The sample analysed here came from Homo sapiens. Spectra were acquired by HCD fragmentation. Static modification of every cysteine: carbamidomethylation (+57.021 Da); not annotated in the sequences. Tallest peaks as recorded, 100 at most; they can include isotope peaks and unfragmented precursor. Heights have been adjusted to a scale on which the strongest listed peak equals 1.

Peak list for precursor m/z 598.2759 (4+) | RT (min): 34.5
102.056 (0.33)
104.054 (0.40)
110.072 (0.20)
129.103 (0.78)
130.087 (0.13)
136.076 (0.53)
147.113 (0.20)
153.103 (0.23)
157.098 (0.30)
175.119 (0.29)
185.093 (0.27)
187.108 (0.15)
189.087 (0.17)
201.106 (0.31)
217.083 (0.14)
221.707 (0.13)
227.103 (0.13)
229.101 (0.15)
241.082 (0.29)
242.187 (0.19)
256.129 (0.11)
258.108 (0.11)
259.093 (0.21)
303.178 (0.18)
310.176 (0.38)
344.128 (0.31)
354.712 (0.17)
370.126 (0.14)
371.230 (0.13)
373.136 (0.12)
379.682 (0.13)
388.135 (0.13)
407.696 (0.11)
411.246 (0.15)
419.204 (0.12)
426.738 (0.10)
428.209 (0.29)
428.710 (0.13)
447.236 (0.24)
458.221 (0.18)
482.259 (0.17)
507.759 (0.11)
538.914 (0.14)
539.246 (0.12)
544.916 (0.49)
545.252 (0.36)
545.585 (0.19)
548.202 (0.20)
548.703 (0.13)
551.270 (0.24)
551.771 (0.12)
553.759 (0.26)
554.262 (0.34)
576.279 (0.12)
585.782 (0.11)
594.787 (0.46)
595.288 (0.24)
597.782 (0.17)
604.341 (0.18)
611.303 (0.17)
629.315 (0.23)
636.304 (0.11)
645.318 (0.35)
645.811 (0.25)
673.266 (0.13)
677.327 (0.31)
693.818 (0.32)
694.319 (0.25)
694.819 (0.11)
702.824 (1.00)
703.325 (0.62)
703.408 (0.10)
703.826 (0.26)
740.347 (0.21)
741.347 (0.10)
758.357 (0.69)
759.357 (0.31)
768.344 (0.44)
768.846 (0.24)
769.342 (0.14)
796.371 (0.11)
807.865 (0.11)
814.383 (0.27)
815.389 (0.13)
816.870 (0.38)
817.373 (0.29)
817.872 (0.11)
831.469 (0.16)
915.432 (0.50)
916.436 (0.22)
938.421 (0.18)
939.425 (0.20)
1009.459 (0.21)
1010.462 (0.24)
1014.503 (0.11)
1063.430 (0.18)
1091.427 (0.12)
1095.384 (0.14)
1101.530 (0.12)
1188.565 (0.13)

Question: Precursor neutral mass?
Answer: By the relation M = (m/z − 1.00728) × 4, M is 2389.074 Da.

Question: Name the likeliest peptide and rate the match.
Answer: LKEEEEPMDTSSVTHTEHYK
Confidence: 99%

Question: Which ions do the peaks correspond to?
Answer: 147.113 -> y1, 310.176 -> y2, 447.236 -> y3, 576.279 -> y4, 677.327 -> y5, 814.383 -> y6, 407.696 -> y6++, 915.432 -> y7, 458.221 -> y7++, 1014.503 -> y8, 507.759 -> y8++, 1101.530 -> y9, 551.270 -> y9++, 1188.565 -> y10, 594.787 -> y10++, 702.824 -> y12++, 768.344 -> y13++, 816.870 -> y14++, 544.916 -> y14+++, 242.187 -> b2, 371.230 -> b3, 629.315 -> b5, 758.357 -> b6, 379.682 -> b6++, 428.209 -> b7++, 129.103 -> y1-H2O, 130.087 -> y1-NH3, 796.371 -> y6-H2O, 585.782 -> y10-H2O++, 636.304 -> y11-H2O++, 693.818 -> y12-H2O++, 807.865 -> y14-H2O++, 482.259 -> b4-H2O, 611.303 -> b5-H2O, 740.347 -> b6-H2O, 419.204 -> b7-H2O++, 187.108 -> SV internal, 189.087 -> TS internal, 201.106 -> PM-CO internal, 217.083 -> DT internal, 227.103 -> EP internal, 229.101 -> PM internal, 241.082 -> EE-H2O internal, 259.093 -> EE internal, 344.128 -> PMD internal, 370.126 -> EEE-H2O internal, 388.135 -> EEE internal, 102.056 -> imm. E, 104.054 -> imm. M, 110.072 -> imm. H, 136.076 -> imm. Y, 428.710 -> b7++ M+1, 545.252 -> y14+++ M+1, 545.585 -> y14+++ M+2, 551.771 -> y9++ M+1, 595.288 -> y10++ M+1, 694.319 -> y12-H2O++ M+1, 694.819 -> y12-H2O++ M+2, 703.325 -> y12++ M+1, 703.826 -> y12++ M+2, 741.347 -> b6-H2O M+1, 759.357 -> b6 M+1, 768.846 -> y13++ M+1, 769.342 -> y13++ M+2, 815.389 -> y6 M+1, 817.373 -> y14++ M+1, 817.872 -> y14++ M+2, 916.436 -> y7 M+1

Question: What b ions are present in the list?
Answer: b2, b3, b5, b6 and b7.

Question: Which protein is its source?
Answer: Heterogeneous nuclear ribonucleoprotein R (HNRNPR, O43390), residues 12 to 31.

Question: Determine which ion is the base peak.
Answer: The peak at m/z 702.824 comes from y12++, that is, the last 12 residues (DTSSVTHTEHYK), charge 2+.